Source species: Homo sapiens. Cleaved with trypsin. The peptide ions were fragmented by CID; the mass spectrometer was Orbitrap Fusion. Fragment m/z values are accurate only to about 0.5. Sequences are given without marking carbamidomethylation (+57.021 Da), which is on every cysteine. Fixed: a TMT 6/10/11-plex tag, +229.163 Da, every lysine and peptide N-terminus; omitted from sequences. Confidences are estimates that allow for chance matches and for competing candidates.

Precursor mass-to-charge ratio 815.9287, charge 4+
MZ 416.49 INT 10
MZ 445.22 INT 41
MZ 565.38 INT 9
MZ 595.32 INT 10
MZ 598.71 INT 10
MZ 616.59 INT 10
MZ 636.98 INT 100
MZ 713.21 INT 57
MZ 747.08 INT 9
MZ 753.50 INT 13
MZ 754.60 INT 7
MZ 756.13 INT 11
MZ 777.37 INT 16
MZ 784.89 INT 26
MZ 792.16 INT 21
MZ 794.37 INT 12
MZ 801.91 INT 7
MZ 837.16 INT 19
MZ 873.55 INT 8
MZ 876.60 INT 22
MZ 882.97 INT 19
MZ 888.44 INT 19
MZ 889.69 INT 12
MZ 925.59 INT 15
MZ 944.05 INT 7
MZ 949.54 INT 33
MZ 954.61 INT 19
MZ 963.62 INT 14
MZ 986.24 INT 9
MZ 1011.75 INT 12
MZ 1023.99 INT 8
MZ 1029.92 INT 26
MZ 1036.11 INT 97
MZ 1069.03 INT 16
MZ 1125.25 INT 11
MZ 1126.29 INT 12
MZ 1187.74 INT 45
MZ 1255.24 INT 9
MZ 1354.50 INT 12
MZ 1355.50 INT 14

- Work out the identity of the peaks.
  * 616.59 = y5
* 753.50 = y6
* 1354.50 = y11
* 784.89 = y13++
* 963.62 = y14++
* 949.54 = y19+++
* 888.44 = b4
* 445.22 = b4++
* 1069.03 = b12++
* 713.21 = b12+++
* 754.60 = y6 iso1

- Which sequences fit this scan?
  - ADKDYHFKVDNDENEHQLSLR (secure, 99%)

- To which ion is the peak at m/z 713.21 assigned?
  m/z 713.21: b12+++, the first 12 residues (ADKDYHFKVDND), charge 3+.

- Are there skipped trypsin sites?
  missed=2; after K3 and K8.